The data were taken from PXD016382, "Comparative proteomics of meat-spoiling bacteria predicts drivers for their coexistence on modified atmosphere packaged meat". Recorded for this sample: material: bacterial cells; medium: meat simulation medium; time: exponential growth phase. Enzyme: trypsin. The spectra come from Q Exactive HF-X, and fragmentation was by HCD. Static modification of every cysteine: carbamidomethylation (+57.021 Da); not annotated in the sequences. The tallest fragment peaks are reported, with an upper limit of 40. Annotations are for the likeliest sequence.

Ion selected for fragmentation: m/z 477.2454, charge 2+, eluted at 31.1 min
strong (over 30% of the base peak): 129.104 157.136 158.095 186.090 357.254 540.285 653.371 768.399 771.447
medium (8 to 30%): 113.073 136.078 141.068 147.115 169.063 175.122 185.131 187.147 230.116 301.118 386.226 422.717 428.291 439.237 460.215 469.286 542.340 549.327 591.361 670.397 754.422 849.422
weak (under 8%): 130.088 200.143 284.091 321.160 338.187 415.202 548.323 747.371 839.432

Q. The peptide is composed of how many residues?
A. It has 8 residues.

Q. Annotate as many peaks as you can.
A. 175.122 y1, 338.187 y2, 439.237 y3, 540.285 y4, 653.371 y5, 768.399 y6, 839.432 y7, 186.090 b2, 301.118 b3, 321.160 y2-NH3, 169.063 b2-NH3, 284.091 b3-NH3, 158.095 a2, 136.078 immonium Y

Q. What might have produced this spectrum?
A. NADITTYR, 0.99

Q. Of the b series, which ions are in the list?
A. b2 and b3.

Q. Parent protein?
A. Mini-ribonuclease 3 (mrnC, A0AAW9JSM2, Carnobacterium maltaromaticum), residues 91 to 98.

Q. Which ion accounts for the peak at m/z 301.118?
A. The signal at m/z 301.118 is annotated b3: the first 3 residues (NAD), charge 1+.

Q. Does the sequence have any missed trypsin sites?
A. Missed sites: 0.